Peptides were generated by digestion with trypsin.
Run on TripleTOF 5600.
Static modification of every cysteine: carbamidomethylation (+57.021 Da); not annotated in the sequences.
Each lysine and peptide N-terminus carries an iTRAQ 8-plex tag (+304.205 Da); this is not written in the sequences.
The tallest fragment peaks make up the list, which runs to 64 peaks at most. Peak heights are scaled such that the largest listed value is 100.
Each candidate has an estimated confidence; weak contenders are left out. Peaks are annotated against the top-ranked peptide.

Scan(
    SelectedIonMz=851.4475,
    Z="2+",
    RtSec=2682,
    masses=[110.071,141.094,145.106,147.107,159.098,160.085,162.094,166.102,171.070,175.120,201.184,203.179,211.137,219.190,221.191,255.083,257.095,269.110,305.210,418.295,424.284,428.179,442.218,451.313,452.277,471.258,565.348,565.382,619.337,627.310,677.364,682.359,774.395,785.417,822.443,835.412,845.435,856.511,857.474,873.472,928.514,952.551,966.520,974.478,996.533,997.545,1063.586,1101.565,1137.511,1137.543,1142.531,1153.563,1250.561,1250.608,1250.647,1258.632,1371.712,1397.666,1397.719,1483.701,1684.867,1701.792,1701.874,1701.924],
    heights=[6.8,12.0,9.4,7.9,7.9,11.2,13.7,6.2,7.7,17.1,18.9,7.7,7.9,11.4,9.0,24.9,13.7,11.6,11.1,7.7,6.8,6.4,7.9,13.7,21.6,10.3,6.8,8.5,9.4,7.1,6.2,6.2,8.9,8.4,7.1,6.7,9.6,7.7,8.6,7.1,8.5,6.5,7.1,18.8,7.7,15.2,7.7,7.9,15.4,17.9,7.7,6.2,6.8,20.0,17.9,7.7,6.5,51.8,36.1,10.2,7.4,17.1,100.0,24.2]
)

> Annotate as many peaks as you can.
y1+ at 175.120 | a1+ at 424.284 | b1+ at 452.277 | y6+ at 774.395 | y7+ at 845.435 | b4+ at 857.474 | b5+ at 928.514 | y8+ at 974.478 | y9+ at 1137.543 | y10+ at 1250.608

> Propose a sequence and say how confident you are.
FIYEAWQGVER, probability 99%

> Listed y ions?
y1, y6, y7, y8, y9 and y10.

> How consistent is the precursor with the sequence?
The theoretical value, m/z 851.4487, yields a relative error of -1.4 ppm.